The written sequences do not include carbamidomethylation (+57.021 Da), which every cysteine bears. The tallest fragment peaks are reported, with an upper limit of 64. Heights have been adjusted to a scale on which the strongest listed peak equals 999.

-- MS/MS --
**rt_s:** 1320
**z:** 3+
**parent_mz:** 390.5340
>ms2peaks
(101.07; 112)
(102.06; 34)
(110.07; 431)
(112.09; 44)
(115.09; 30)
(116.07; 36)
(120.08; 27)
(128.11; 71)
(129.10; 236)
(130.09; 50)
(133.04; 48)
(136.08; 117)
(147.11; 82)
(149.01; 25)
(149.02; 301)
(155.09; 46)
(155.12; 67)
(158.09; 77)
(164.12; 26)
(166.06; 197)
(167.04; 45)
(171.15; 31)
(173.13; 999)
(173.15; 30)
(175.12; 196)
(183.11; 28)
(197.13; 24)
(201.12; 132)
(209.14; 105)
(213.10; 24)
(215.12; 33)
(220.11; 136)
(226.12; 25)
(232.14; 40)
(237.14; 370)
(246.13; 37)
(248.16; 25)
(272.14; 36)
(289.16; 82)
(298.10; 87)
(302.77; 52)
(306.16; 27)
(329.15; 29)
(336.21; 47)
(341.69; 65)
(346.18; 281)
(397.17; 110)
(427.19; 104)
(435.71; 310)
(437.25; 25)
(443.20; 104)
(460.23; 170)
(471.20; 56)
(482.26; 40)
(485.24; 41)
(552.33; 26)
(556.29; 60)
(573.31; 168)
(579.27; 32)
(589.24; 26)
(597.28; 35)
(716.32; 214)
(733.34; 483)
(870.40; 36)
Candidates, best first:
1. TVVHCLNGGGR (0.99)
Modifications: only the fixed ones
Calculated monoisotopic mass: 1168.5771 Da
Precursor mass error: +2.6 ppm
Explained intensity: 70%
Cleavages seen: 9 of 10
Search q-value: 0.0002
Precursor neutral mass: 1168.580 Da
Stretches of unproven order: T1-V2
Annotated peaks: 173.13 = a2, 733.34 = y7, 110.07 = imm(H), 237.14 = internal VH, 435.71 = y8^2+, 346.18 = y4, 716.32 = y7-17, 175.12 = y1, 460.23 = y5, 573.31 = y6, 201.12 = b2, 397.17 = internal VHC, 209.14 = internal VH-28, 443.20 = y5-17, 427.19 = y8-17^2+, 298.10 = internal HC, 289.16 = y3, 158.09 = y1-17, 556.29 = y6-17, 133.04 = imm(C(cam)), 336.21 = internal VVH, 112.09 = imm(R-17), 485.24 = y9^2+, 232.14 = y2, 870.40 = y8, 272.14 = y3-17, 597.28 = b5, 215.12 = y2-17, 579.27 = b5-18, 329.15 = y4-17, 183.11 = b2-18, 437.25 = b4

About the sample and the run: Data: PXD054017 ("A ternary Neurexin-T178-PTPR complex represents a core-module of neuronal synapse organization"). Species listed for the study: Mus musculus and Rattus norvegicus. Protease: trypsin. Note that fragmentation was by HCD.